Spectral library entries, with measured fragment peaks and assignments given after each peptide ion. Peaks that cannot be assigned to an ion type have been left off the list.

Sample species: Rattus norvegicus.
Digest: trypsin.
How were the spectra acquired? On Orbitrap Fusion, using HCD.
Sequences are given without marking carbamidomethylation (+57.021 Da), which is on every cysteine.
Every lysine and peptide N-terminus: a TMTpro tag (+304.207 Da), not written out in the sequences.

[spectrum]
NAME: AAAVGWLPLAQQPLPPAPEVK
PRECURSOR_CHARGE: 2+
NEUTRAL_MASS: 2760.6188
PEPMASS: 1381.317
Product m/z,I(rel),assignment
1041.625,100,y7+
1023.615,10,y7-H2O+
973.578,54,b7+
860.494,41,b6+
847.521,17,y5+
832.499,36,a6+
776.484,52,y4+
674.416,39,b5+
617.394,36,b4+
591.312,14,int PPAPEV
550.388,15,y2+
518.326,35,b3+
451.320,82,y1+
447.289,34,b2+
376.251,31,b1+
348.256,17,a1+
305.214,50,whole tag
266.150,14,int PPA
Certainty: 99%

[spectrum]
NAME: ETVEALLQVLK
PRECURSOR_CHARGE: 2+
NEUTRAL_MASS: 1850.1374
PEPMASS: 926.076
Product m/z,I(rel),assignment
1417.896,4,y10+
1400.826,9,b10+
1287.747,17,b9+
1217.775,8,y8+
1188.679,29,b8+
1088.734,7,y7+
1060.620,43,b7+
1017.696,9,y6+
947.536,74,b6+
919.543,6,a6+
917.072,6,precursor-H2O++
904.614,23,y5+
834.452,77,b5+
791.530,26,y4+
774.504,10,y4-NH3+
763.415,58,b4+
735.419,5,a4+
663.472,34,y3+
634.372,31,b3+
616.360,6,b3-H2O+
606.377,10,a3+
564.404,53,y2+
535.305,21,b2+
507.308,6,a2+
451.320,100,y1+
434.257,47,b1+
406.262,11,a1+
355.234,4,int LLQ
341.219,5,int LQV
314.171,4,int EAL
305.214,37,whole tag
242.150,4,int LQ
Certainty: 99%

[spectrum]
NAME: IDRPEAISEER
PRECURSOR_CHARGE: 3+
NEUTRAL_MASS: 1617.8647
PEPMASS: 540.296
Product m/z,I(rel),assignment
1184.555,8,y10-NH3+
1069.528,4,y9-NH3+
930.453,54,y8+
912.443,6,y8-H2O+
898.496,4,b5-NH3+
833.400,7,y7+
815.389,4,y7-H2O+
704.358,30,y6+
686.347,3,y6-H2O+
672.400,20,b3-NH3+
658.363,21,b9++
633.321,14,y5+
593.842,9,b8++
584.835,5,b8-H2O++
550.326,5,b7++
543.781,47,y9++
535.268,7,y9-NH3++
534.775,3,y9-H2O++
534.292,3,precursor-H2O+++
533.326,15,b2+
520.236,21,y4+
503.210,6,y4-NH3+
493.783,11,b6++
465.730,4,y8++
458.265,10,b5++
449.751,4,b5-NH3++
433.204,4,y3+
418.299,15,b1+
411.224,3,int PEAI
390.304,5,a1+
385.230,6,b4-NH3++
346.124,3,int SEE
345.217,17,b3++
305.214,5,whole tag
304.162,100,y2+
298.140,13,int PEA
287.135,12,y2-NH3+
286.151,5,y2-H2O+
227.103,13,int PE
217.082,7,int SE
199.108,6,int PE-CO
189.087,3,int SE-CO
175.119,86,y1+
158.092,17,y1-NH3+
157.108,6,y1-H2O+
Certainty: 99%

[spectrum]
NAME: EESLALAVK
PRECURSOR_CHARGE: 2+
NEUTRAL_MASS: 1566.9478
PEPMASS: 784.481
Product m/z,I(rel),assignment
1134.704,10,y8+
1117.640,32,b8+
1089.644,3,a8+
1018.573,63,b7+
1005.660,9,y7+
990.582,3,a7+
947.535,73,b6+
929.530,2,b6-H2O+
919.541,4,a6+
918.629,7,y6+
834.452,100,b5+
816.442,3,b5-H2O+
806.456,6,a5+
805.546,26,y5+
775.476,7,precursor-H2O++
763.415,54,b4+
745.405,7,b4-H2O+
735.419,18,a4+
734.509,30,y4+
650.331,43,b3+
632.321,5,b3-H2O+
622.336,6,a3+
621.425,60,y3+
563.299,34,b2+
550.388,59,y2+
535.304,10,a2+
451.320,93,y1+
434.257,36,b1+
406.262,10,a1+
401.203,2,int ESLA
305.214,24,whole tag
272.160,2,int SLA
185.128,3,int LA
Certainty: 99%